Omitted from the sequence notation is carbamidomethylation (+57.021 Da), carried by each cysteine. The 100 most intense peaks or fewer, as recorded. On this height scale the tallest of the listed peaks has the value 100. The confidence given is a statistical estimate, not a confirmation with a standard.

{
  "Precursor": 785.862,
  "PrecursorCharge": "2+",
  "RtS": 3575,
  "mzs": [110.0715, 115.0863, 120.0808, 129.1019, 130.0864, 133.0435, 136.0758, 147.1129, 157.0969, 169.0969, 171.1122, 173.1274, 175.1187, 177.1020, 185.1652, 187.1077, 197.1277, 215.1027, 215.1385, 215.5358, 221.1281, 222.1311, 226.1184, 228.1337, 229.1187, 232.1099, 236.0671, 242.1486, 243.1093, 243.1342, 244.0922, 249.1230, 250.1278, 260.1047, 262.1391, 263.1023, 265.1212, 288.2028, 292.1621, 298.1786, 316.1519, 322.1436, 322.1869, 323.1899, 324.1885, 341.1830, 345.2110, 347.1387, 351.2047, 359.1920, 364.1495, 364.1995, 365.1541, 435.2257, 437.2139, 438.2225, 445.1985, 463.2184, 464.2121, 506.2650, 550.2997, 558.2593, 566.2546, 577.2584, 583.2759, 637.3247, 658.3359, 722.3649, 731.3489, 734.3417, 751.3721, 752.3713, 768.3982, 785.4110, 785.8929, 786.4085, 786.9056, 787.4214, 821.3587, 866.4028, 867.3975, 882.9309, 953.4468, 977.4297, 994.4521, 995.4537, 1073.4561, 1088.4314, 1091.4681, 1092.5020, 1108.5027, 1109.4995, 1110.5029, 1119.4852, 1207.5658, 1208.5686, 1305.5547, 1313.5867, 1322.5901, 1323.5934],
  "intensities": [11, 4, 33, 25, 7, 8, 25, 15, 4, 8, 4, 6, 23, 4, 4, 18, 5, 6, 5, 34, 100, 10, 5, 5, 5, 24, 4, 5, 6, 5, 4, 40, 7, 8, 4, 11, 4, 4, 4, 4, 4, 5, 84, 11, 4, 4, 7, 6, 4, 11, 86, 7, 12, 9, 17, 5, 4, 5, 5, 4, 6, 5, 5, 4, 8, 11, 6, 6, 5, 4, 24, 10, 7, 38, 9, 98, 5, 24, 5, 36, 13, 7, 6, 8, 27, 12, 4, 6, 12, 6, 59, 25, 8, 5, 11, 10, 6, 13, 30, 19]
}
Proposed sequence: TFDVNQDNSIDFR (confidence 0.99)
Modified residues: none
Elemental formula: C67H99N19O25
Calculated mass: 1569.7059 Da
Explained intensity: 58%
Bond coverage: 11 of 12
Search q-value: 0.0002
Order taken from the database: T1-F2
Identified fragments: 221.1281 (a2); 364.1495 (b3); 322.1869 (y2); 1108.5027 (y9); 249.1230 (b2); 866.4028 (y7); 120.0808 (immonium F); 1322.5901 (y11); 994.4521 (y8); 1109.4995 (y9 13C); 751.3721 (y6); 175.1187 (y1); 1323.5934 (y11 13C); 187.1077 (internal-DV-CO); 437.2139 (y3); 1091.4681 (y9-NH3); 995.4537 (y8 13C); 365.1541 (b3 13C); 263.1023 (internal-FD); 1207.5658 (y10); 637.3247 (y5); 323.1899 (y2 13C); 1208.5686 (y10 13C); 752.3713 (y6 13C); 222.1311 (a2 13C); 435.2257 (a4); 1110.5029 (y9 13C2); 977.4297 (y8-NH3); 250.1278 (b2 13C); 243.1093 (internal-NQ); 215.1027 (internal-DV); 550.2997 (y4); 1305.5547 (y11-NH3); 229.1187 (internal-ID); 463.2184 (b4); 244.0922 (internal-QD); 734.3417 (y6-NH3); 577.2584 (b5); 316.1519 (internal-SID)

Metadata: Digest: trypsin. For these measurements the instrument was Q Exactive HF-X and fragmentation was done by HCD.